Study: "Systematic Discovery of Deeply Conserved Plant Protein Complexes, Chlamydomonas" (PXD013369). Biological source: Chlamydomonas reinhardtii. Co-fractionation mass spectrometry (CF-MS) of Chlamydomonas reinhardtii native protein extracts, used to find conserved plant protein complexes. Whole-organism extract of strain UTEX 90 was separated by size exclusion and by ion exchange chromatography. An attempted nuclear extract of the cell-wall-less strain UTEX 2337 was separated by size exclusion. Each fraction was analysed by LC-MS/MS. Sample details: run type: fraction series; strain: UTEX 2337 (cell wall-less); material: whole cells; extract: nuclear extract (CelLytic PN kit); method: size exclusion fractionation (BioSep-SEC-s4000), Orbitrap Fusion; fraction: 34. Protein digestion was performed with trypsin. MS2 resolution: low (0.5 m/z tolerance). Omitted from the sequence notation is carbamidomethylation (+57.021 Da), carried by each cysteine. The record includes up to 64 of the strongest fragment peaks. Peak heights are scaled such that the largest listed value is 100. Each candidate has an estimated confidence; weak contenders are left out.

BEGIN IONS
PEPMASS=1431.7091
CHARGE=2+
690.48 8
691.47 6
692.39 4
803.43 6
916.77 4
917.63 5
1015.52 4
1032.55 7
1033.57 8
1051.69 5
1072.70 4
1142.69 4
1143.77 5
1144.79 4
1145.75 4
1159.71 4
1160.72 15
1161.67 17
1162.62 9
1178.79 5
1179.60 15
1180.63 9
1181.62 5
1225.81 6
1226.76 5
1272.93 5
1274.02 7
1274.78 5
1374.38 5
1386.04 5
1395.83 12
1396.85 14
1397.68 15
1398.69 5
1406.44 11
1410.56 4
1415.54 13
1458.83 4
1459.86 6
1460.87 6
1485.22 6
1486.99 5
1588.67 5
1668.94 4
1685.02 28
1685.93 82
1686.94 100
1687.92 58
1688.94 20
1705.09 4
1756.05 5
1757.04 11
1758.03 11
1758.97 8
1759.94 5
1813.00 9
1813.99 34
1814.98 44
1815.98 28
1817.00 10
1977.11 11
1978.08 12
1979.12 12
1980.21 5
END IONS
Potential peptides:
#1 TQALWVTSYGAPEWLNELLSELDAR - 0.90
Mods: none | Chemical formula: C130H196N32O41 | Theoretical neutral mass: 2861.4236 Da | Mass error: -7.0 ppm | Intensity explained: 45% | Backbone bonds with an ion: 7 of 24 | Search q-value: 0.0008 | Protein match: 38 kDa RNA-binding protein (RB38, Q6EMK7) | Organism: Chlamydomonas reinhardtii | Measured neutral mass: 2861.404 Da | Stretches of unproven order: T1-Y9, P12-E13, W14-L15, N16-L18, S20-R25
Labelled peaks: 690.48 y6; 803.43 y7; 1032.55 b9-H2O; 1033.57 b9-NH3; 1142.69 y10-NH3; 1159.71 y10; 1160.72 b11-H2O; 1161.67 b11-NH3; 1162.62 b11-NH3 isotope; 1458.83 y12; 1685.02 y14; 1685.93 b15-H2O; 1686.94 b15-NH3; 1687.92 b15-NH3 isotope; 1756.05 y15; 1813.00 y16